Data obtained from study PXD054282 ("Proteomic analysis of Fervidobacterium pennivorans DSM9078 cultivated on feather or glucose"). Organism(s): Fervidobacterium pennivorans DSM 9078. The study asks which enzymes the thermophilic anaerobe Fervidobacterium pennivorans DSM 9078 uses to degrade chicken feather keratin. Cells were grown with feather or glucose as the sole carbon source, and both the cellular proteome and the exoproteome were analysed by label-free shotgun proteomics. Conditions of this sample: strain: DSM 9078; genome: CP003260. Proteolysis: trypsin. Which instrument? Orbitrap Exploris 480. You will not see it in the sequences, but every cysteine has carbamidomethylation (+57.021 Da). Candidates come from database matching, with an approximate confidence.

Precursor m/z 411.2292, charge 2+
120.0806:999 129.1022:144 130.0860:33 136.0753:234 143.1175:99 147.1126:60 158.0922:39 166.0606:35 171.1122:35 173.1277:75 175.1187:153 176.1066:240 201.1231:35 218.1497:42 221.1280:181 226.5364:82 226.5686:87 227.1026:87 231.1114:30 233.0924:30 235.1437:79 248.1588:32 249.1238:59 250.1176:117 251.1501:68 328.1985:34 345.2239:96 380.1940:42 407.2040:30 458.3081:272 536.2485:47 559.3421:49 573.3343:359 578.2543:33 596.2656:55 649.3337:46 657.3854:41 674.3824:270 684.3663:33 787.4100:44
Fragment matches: 175.1187 y1 +R | 345.2239 y3 +GL | 458.3081 y4 +L | 573.3343 y5 +D | 674.3824 y6 +T | 249.1238 b2 +FT | 158.0922 y1-NH3 | 328.1985 y3-NH3 | 231.1114 b2-H2O | 221.1280 a2 | 143.1175 internal LG-CO | 171.1122 internal LG | 120.0806 imm F
Likeliest peptide: FTDLGLR
Posterior probability: 0.99
Also possible: -
Modified residues: none
Explained intensity: 58%
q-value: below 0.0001
Source protein: ATPase (AAA+ superfamily) (Ferpe_0732, H9UBF9)
Position in protein: 289-295
Organism: Fervidobacterium pennivorans
Specificity: one end was not made by the enzyme
Order not shown by the fragments: G5-L6